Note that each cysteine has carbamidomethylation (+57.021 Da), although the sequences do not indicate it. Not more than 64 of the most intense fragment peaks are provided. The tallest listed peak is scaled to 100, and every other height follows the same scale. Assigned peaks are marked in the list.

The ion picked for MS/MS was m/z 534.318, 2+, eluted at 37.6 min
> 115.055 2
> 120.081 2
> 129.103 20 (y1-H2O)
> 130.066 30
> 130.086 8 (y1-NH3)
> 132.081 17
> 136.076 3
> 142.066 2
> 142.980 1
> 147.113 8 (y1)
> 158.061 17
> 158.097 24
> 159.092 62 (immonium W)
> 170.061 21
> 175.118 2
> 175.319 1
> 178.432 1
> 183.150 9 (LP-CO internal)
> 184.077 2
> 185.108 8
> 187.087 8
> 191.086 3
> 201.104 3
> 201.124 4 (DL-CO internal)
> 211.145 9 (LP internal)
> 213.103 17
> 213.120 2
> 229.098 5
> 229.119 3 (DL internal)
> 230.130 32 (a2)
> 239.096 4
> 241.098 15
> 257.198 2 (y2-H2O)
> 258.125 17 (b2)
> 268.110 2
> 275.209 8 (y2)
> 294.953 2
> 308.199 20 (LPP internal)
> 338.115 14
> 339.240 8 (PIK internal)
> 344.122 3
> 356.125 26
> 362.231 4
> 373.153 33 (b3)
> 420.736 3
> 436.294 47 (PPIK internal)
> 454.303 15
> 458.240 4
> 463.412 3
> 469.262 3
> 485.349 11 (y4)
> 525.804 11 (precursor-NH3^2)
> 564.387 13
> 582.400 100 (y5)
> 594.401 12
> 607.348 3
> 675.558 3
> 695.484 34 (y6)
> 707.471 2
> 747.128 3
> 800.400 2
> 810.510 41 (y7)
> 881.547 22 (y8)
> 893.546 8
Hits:
* WADLPPIKK | 0.99
Explained intensity: 62% | Cleavages seen: 7 of 8 | Organism: Homo sapiens | Precursor neutral mass: 1066.621 Da

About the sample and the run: Species sampled: Homo sapiens. Enzyme used for proteolysis: trypsin. The data were collected using HCD fragmentation.